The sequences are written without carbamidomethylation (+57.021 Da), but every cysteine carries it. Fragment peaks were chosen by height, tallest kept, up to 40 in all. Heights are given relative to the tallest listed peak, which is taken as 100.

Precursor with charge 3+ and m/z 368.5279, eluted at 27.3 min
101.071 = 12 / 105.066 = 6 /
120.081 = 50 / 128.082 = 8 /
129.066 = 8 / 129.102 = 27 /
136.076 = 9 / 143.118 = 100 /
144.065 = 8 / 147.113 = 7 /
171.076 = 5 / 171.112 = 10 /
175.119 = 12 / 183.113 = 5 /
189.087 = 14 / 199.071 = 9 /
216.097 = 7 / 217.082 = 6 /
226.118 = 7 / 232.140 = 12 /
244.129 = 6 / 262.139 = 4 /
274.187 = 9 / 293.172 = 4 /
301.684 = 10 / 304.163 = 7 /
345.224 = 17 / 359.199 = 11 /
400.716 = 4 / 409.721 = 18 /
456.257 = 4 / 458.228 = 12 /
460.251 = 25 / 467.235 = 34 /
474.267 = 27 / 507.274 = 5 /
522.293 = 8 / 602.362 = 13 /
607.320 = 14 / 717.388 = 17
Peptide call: GIDTDKELGR
How sure: 99%
Modifications: none
Formula: C45H78N14O18
Monoisotopic mass: 1102.5619 Da
Share of listed intensity explained: 60%
Bonds covered: 8 of 9
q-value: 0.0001
Organism: Marchantia polymorpha
Measured neutral mass: 1102.562 Da
Assignments:
101.071 = 12 <?> / 105.066 = 6 <?> /
120.081 = 50 <?> / 128.082 = 8 <?> /
129.066 = 8 <?> / 129.102 = 27 <?> /
136.076 = 9 <?> / 143.118 = 100 <a2> /
144.065 = 8 <?> / 147.113 = 7 <?> /
171.076 = 5 <?> / 171.112 = 10 <b2> /
175.119 = 12 <y1> / 183.113 = 5 <?> /
189.087 = 14 <internal-DT-28> / 199.071 = 9 <internal-DT-18> /
216.097 = 7 <?> / 217.082 = 6 <internal-DT> /
226.118 = 7 <?> / 232.140 = 12 <y2> /
244.129 = 6 <internal-DK> / 262.139 = 4 <?> /
274.187 = 9 <?> / 293.172 = 4 <y5-17^2> /
301.684 = 10 <y5^2> / 304.163 = 7 <?> /
345.224 = 17 <y3> / 359.199 = 11 <y6^2> /
400.716 = 4 <y7-18^2> / 409.721 = 18 <y7^2> /
456.257 = 4 <y4-18> / 458.228 = 12 <y8-18^2> /
460.251 = 25 <?> / 467.235 = 34 <y8^2> /
474.267 = 27 <y4> / 507.274 = 5 <?> /
522.293 = 8 <?> / 602.362 = 13 <y5> /
607.320 = 14 <?> / 717.388 = 17 <y6>

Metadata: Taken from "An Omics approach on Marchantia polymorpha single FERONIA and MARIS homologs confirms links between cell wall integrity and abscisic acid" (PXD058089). The sample analysed here came from Marchantia polymorpha. The sample: run type: fraction series; material: thallus with rhizoids; pooled conditions: Tak-1, Tak-2, Mpfer-1, Mpmri-1; extract: strong cation exchange fractionation; fraction: SCX fraction 7. Protease used: trypsin. Acquisition details: instrument Q Exactive Plus, fragmentation HCD.